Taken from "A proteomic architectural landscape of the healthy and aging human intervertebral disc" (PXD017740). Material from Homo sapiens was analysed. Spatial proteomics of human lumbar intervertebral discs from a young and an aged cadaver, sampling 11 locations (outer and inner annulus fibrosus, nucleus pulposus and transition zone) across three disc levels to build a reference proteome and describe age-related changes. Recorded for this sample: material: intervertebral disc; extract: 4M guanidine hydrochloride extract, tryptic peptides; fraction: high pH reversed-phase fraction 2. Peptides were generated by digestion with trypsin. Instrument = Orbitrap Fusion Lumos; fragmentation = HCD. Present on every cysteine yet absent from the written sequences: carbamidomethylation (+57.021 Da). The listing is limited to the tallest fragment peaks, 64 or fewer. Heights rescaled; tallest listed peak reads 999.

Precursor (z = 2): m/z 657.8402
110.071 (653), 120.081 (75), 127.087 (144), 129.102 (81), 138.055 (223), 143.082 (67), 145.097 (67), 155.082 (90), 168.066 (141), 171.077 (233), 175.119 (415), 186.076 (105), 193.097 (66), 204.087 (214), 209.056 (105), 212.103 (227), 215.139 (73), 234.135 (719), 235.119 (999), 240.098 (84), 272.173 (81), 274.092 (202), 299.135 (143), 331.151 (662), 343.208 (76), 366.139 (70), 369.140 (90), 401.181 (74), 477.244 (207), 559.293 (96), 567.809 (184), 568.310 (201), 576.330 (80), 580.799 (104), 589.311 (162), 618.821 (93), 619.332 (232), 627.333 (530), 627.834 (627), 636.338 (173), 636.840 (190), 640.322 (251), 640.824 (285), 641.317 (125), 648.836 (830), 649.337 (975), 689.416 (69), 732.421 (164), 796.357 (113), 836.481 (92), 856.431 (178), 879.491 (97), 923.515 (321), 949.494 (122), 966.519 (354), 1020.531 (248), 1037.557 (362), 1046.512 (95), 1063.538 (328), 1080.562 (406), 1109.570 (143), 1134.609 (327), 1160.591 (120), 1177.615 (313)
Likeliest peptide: HPNSFICLK[Carbamyl]R
Conf.: favoured, 80%
Also possible: something unlisted (outside chance, 20%)
Labelled peaks:
235.119 → b2
649.337 → prec-H2O 2+ M+1
648.836 → prec-H2O 2+
331.151 → b3-H2O
110.071 → immonium H
175.119 → y1
1080.562 → y8
966.519 → y7
1063.538 → y8-NH3
1177.615 → y9
619.332 → y4
212.103 → PN internal
732.421 → y5
589.311 → y9 2+
299.135 → PNS internal
949.494 → y7-NH3
1160.591 → y9-NH3
580.799 → y9-NH3 2+
879.491 → y6
120.081 → immonium F